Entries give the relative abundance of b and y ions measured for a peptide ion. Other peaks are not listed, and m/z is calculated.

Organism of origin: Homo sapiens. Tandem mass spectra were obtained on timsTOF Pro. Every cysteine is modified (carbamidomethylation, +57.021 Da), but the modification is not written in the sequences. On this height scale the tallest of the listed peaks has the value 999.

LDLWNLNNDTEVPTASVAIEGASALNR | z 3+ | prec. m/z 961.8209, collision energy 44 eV
289.162 689 y2
342.202 363 b3
402.246 561 y3
465.754 438 y9++
473.283 385 y4
501.272 246 y10++
528.282 305 b4
560.315 443 y5
631.352 636 y6
642.325 465 b5
688.374 999 y7
728.891 454 y15++
755.409 401 b6
817.416 684 y8
869.452 310 b7
930.500 315 y9
983.495 267 b8
1001.537 807 y10
1098.521 59 b9
1100.606 118 y11
1121.569 358 y22++
1187.638 235 y12
1199.569 497 b10
1328.612 118 b11
1385.686 59 y26++
1427.680 59 b12
1456.775 187 y15

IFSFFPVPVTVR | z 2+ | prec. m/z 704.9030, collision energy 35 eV
261.160 177 b2
348.192 199 b3
474.303 154 y4
495.260 102 b4
571.356 317 y5
642.329 100 b5
670.425 114 y6
739.381 110 b6
767.477 999 y7
914.546 219 y8
1061.614 93 y9
1148.646 100 y10
1295.715 22 y11

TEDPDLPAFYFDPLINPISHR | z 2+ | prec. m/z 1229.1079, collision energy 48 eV
346.124 422 b3
399.210 550 y3
443.177 486 b4
558.204 385 b5
609.347 467 y5
671.288 999 b6
723.390 972 y6
768.341 348 b7
836.474 257 y7
839.378 412 b8
949.558 449 y8
986.447 431 b9
1046.611 834 y9
1161.637 312 y10
1296.578 486 b11
1308.706 202 y11
1411.605 358 b12
1471.769 284 y12
1621.742 192 b14

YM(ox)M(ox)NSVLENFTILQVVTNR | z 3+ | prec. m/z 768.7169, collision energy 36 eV
289.162 411 y2
311.106 225 b2
358.706 387 y6++
390.210 488 y3
458.141 220 b3
489.278 712 y4
572.184 153 b4
588.346 770 y5
652.870 325 y11++
659.216 105 b5
716.405 818 y6
717.391 225 y12++
758.285 521 b6
829.489 999 y7
871.369 416 b7
942.573 521 y8
997.522 201 y17++
1000.411 392 b8
1043.621 263 y9
1114.454 143 b9
1190.689 244 y10
1261.523 368 b10
1304.732 234 y11
1362.570 177 b11
1433.775 191 y12

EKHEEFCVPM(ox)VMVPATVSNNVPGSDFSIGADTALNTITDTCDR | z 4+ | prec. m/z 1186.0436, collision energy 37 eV
290.146 403 y2
384.153 365 y6++
395.204 519 b3
450.177 359 y3
491.219 147 y8++
524.246 154 b4
548.240 352 y9++
551.224 320 y4
604.782 608 y10++
652.276 288 b10++
653.289 90 b5
666.251 999 y5
701.810 160 b11++
767.299 532 y6
767.330 288 b12++
783.857 391 y14++
812.368 871 y15++
816.865 435 b13++
880.383 474 y7
912.426 429 y17++
960.388 83 b7
981.431 160 y8
1000.968 340 b17++
1044.484 442 b18++
1059.456 250 b8
1095.474 384 y9
1115.500 416 y21++
1156.509 340 b9
1158.526 301 b20++
1164.026 557 y22++
1208.061 141 b21++
1208.558 416 y10
1256.587 397 b22++
1270.582 166 y24++
1279.595 263 y11
1327.604 455 y25++
1371.120 230 y26++
1533.653 141 b12
1555.223 141 y30++

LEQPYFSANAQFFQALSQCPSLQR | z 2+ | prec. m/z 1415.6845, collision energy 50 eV
600.346 999 y5
760.377 519 y6
778.377 365 b6
888.436 327 y7
975.468 394 y8
1088.552 221 y9

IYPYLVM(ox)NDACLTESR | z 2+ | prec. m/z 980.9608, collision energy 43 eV
262.151 82 y2
277.155 821 b2
374.207 999 b3
391.194 472 y3
492.241 527 y4
537.271 465 b4
605.325 233 y5
650.355 568 b5
749.423 479 b6
765.356 164 y6
836.393 404 y7
896.459 253 b7
951.420 370 y8
1010.502 253 b8
1065.463 329 y9
1125.529 260 b9
1212.498 280 y10
1311.567 287 y11
1356.596 240 b11
1424.651 212 y12
1587.714 192 y13

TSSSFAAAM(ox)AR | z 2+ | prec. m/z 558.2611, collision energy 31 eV
464.229 565 y4
535.266 369 y5
606.303 999 y6
753.371 456 y7
840.403 391 y8
927.435 119 y9
1014.467 109 y10

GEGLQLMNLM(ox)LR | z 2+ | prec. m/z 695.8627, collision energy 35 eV
244.093 326 b3
288.203 528 y2
357.177 471 b4
435.238 606 y3
485.235 741 b5
548.323 550 y4
598.320 685 b6
662.365 763 y5
729.360 123 b7
793.406 999 y6
843.403 123 b8
906.490 977 y7
1034.549 763 y8